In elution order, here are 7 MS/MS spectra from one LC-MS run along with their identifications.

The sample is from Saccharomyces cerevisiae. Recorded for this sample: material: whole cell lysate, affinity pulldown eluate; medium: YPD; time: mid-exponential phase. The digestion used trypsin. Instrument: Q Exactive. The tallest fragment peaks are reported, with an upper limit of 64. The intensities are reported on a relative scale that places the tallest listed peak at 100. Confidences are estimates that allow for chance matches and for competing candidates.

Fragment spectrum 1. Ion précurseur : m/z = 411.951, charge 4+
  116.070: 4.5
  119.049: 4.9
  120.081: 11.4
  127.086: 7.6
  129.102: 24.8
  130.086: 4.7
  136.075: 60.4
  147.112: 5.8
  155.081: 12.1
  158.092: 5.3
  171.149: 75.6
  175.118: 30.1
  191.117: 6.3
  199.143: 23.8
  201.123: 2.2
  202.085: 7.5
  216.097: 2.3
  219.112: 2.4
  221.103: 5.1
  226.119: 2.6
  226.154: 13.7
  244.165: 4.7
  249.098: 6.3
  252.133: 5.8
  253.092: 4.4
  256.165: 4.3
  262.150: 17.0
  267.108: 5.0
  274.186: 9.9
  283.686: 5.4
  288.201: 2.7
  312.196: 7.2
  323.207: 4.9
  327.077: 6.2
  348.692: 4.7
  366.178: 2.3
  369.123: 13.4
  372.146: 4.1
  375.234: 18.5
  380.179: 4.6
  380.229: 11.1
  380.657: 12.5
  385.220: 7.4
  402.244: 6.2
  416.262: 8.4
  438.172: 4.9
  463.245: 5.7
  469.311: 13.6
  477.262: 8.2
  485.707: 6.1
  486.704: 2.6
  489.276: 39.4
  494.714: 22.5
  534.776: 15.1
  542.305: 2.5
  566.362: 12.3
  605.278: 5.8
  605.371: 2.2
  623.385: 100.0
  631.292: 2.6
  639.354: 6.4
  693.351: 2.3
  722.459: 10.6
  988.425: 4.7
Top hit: IDHAGHQNDPASQVR (prob. 99%)
PTMs: none
Molecular formula: C67H105N25O24
Protein match: Repressible alkaline phosphatase (PHO8, P11491)
Order not fixed by the main ion series: I1-H3, G5-H6, N8-D9, P10-A11
Fragment ions: 489.276 y4, 175.118 y1, 494.714 b9 2+, 274.186 y2, 385.220 y3-NH3, 639.354 y6-H2O, 402.244 y3, 485.707 b9-H2O 2+, 158.092 y1-NH3, 988.425 b9, 380.179 b7 2+, 631.292 b6, 542.305 y5-H2O, 219.112 b4 2+, 366.178 b3, 201.123 a2

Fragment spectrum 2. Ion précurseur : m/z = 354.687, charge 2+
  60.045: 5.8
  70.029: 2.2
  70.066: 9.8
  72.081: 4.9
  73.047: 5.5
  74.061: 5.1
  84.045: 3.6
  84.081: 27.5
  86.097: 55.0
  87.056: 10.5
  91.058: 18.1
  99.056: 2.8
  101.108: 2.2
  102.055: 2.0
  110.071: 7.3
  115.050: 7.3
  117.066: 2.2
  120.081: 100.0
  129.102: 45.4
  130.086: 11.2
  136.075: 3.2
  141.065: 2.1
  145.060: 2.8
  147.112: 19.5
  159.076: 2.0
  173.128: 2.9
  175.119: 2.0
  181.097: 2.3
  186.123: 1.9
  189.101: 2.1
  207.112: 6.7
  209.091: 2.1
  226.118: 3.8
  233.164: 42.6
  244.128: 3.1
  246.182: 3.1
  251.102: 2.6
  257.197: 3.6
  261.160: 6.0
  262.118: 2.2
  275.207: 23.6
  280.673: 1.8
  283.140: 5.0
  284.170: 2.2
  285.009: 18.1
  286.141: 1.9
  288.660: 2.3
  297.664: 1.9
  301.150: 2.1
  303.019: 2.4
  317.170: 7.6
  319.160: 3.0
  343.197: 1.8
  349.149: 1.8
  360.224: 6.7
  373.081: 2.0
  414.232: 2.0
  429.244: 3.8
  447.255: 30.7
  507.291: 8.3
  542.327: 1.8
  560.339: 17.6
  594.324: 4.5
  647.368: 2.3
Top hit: GGSFNVK (prob. 99%)
PTMs: none
Molecular formula: C31H49N9O10
Protein match: Actin-like protein ARP8 (ARP8, Q12386)
Order not fixed by the main ion series: none
Fragment ions: 120.081 immonium F, 129.102 y1-H2O, 84.081 immonium K-NH3, 147.112 y1, 130.086 y1-NH3, 87.056 a2, 507.291 y4, 317.170 y6-H2O 2+, 115.050 b2, 360.224 y3, 60.045 immonium S, 72.081 immonium V, 594.324 y5, 246.182 y2, 288.660 y5-H2O 2+, 101.108 immonium K, 297.664 y5 2+, 343.197 y3-NH3, 349.149 b4

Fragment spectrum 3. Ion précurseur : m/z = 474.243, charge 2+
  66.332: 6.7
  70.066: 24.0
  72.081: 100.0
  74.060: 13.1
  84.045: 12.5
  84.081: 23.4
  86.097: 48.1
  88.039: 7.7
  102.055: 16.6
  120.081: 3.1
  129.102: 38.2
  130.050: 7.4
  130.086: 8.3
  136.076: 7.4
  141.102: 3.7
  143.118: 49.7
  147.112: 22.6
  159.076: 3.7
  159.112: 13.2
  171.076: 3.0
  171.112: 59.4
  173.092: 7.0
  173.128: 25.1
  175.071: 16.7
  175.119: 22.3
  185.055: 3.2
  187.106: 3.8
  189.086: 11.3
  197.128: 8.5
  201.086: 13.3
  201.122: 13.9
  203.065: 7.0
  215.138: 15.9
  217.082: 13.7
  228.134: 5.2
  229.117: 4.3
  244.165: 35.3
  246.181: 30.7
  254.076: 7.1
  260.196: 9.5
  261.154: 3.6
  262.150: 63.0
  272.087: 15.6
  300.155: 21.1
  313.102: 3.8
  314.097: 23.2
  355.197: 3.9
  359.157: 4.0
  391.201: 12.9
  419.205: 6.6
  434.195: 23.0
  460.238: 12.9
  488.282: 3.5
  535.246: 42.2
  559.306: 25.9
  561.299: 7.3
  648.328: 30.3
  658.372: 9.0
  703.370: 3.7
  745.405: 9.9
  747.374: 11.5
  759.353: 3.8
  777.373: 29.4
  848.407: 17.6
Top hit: VAELTGDSR (prob. 99%)
PTMs: none
Molecular formula: C38H66N12O16
Protein match: Pre-mRNA-splicing helicase BRR2 (BRR2, P32639)
Order not fixed by the main ion series: G6-D7
Fragment ions: 72.081 immonium V, 262.150 y2, 171.112 b2, 143.118 a2, 86.097 immonium L/I, 535.246 y5, 648.328 y6, 777.373 y7, 434.195 y4, 175.119 y1, 300.155 b3, 848.407 y8, 175.071 internal DS-CO, 102.055 immonium E, 215.138 internal LT, 201.086 internal AE, 74.060 immonium T, 84.045 immonium E-H2O, 197.128 internal LT-H2O, 88.039 immonium D, 203.065 internal DS, 173.092 internal AE-CO, 159.076 internal TG, 185.055 internal DS-H2O

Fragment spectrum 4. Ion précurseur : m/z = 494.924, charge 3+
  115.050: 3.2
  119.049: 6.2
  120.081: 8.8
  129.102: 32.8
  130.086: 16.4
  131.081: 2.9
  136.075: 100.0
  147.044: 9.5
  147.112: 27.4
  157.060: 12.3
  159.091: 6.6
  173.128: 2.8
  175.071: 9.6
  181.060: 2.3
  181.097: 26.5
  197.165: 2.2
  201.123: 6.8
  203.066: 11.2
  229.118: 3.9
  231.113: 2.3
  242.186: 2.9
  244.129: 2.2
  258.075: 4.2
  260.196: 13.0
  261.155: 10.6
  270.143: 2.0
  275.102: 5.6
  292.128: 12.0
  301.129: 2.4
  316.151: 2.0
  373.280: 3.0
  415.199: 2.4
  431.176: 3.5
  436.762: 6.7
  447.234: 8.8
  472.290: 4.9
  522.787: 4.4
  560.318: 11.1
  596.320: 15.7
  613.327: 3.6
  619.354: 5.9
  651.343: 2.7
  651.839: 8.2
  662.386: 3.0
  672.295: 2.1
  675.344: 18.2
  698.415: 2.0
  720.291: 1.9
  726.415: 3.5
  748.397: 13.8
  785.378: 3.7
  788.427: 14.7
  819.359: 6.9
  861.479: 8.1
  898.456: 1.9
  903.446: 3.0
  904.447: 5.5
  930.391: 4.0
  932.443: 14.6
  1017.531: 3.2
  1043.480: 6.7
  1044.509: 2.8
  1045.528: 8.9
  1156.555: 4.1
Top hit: YQFGDDREVLLK (prob. 99%)
PTMs: none
Molecular formula: C67H103N17O21
Protein match: [NU+] prion formation protein 1 (NEW1, Q08972)
Order not fixed by the main ion series: Y1-Q2, G4-D5, D6-V9
Fragment ions: 136.075 immonium Y, 129.102 y1-H2O, 147.112 y1, 130.086 y1-NH3, 596.320 y10 2+, 260.196 y2, 292.128 b2, 120.081 immonium F, 651.839 y11-NH3 2+, 436.762 y7 2+, 275.102 b2-NH3, 522.787 y9 2+, 373.280 y3, 242.186 y2-H2O, 651.343 y11-H2O 2+

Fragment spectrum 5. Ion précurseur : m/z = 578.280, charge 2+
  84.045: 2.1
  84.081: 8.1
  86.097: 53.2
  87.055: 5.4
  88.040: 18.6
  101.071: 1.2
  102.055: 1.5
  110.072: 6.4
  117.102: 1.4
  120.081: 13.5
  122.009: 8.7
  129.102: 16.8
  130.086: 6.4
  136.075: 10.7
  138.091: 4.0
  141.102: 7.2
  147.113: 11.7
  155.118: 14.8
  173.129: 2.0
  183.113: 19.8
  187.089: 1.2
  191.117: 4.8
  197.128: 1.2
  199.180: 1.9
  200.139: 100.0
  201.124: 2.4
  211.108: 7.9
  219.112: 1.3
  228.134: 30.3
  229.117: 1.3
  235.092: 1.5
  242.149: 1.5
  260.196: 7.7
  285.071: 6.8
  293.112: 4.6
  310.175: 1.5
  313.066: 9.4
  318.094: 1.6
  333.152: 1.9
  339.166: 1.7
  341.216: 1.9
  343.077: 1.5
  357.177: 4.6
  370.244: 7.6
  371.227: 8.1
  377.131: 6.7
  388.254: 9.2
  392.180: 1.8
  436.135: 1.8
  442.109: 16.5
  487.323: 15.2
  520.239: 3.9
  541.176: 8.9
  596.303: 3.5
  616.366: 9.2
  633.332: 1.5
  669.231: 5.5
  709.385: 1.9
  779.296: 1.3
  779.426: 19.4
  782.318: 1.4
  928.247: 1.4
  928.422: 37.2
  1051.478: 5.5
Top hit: NLC[Methylthio]YEVQIK (prob. 99%)
PTMs: methylthio (MMTS) blocking on C3
Molecular formula: C50H82N12O15S2
Protein match: Pleiotropic ABC efflux transporter of multiple drugs (PDR5, P33302)
Order not fixed by the main ion series: N1-L2
Fragment ions: 200.139 a2, 86.097 immonium L/I, 928.422 y7, 228.134 b2, 779.426 y6, 129.102 y1-H2O, 442.109 internal C[Methylthio]YE, 487.323 y4, 147.113 y1, 136.075 immonium Y, 313.066 internal C[Methylthio]Y, 616.366 y5, 388.254 y3, 541.176 internal C[Methylthio]YEV, 84.081 immonium K-NH3, 371.227 y3-NH3, 211.108 b2-NH3, 260.196 y2, 370.244 y3-H2O, 285.071 internal C[Methylthio]Y-CO, 377.131 b3, 130.086 y1-NH3, 669.231 b5, 87.055 a1, 293.112 internal YE, 357.177 internal EVQ, 520.239 internal YEVQ, 201.124 internal EV-CO, 84.045 immonium E-H2O, 341.216 internal VQI, 392.180 internal YEV, 339.166 internal EVQ-H2O, 102.055 immonium E, 242.149 internal QI, 229.117 internal EV, 101.071 immonium Q

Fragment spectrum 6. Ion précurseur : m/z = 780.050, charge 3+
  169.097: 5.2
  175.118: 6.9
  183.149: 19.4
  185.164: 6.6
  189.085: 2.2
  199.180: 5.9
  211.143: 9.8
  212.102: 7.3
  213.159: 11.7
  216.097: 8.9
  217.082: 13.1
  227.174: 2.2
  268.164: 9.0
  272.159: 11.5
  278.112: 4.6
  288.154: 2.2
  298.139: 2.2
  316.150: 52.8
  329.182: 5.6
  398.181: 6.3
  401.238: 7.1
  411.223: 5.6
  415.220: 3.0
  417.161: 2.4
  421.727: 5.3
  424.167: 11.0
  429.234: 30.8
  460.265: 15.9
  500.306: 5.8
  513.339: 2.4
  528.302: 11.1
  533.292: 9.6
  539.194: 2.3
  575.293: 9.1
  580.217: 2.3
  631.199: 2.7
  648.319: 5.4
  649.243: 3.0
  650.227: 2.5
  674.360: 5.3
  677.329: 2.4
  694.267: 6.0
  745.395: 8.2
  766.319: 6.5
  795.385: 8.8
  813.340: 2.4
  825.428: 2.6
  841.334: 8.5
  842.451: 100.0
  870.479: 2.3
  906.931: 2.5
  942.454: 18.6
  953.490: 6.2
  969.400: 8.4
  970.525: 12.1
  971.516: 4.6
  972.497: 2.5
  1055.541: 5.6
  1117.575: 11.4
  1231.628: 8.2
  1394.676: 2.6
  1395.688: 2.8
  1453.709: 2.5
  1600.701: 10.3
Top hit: TDVLVPIGC[Methylthio]YNFQPAVDWVR (prob. 99%)
PTMs: methylthio (MMTS) blocking on C9
Molecular formula: C107H160N26O29S2
Protein match: 1,3-beta-glucan synthase component FKS1 (FKS1, P38631)
Order not fixed by the main ion series: T1-D2, P6-I7, G8-C9, F12-Q13, W18-V19
Fragment ions: 842.451 y7, 316.150 b3, 429.234 b4, 183.149 internal PI-CO, 460.265 y3, 217.082 b2, 213.159 internal VL, 1117.575 y9, 528.302 b5, 1600.701 y13, 211.143 internal PI, 575.293 y4, 268.164 internal PIG, 745.395 y6, 1231.628 y10, 401.238 a4, 175.118 y1, 185.164 internal VL-CO, 953.490 y8-NH3, 694.267 internal PIGC[Methylthio]YN, 500.306 a5, 411.223 b4-H2O, 674.360 y5, 421.727 y7 2+, 169.097 internal PA, 278.112 internal YN, 1395.688 y11 isotope, 825.428 y7-NH3, 1394.676 y11, 417.161 internal PIGC[Methylthio], 189.085 a2, 298.139 b3-H2O

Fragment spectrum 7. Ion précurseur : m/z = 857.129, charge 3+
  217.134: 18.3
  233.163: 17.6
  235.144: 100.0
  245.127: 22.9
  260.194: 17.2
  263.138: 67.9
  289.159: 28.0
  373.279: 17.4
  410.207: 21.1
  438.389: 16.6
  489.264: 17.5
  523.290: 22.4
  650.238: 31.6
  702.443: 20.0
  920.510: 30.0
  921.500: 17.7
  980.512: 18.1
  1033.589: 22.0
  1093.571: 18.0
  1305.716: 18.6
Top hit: YVFLLDPMLATGGSAIM[Oxidation]ATEVLIK (prob. 90%)
PTMs: oxidation on M17
Molecular formula: C118H193N25O34S2
Protein match: Uracil phosphoribosyltransferase (FUR1, P18562)
Order not fixed by the main ion series: Y1-V2, L5-T11, G12-A15, M17-A18, T19-V21, I23-K24
Fragment ions: 235.144 a2, 263.138 b2, 920.510 y8, 245.127 b2-H2O, 523.290 b4, 1033.589 y9, 410.207 b3, 702.443 y6, 1305.716 y13, 373.279 y3, 260.194 y2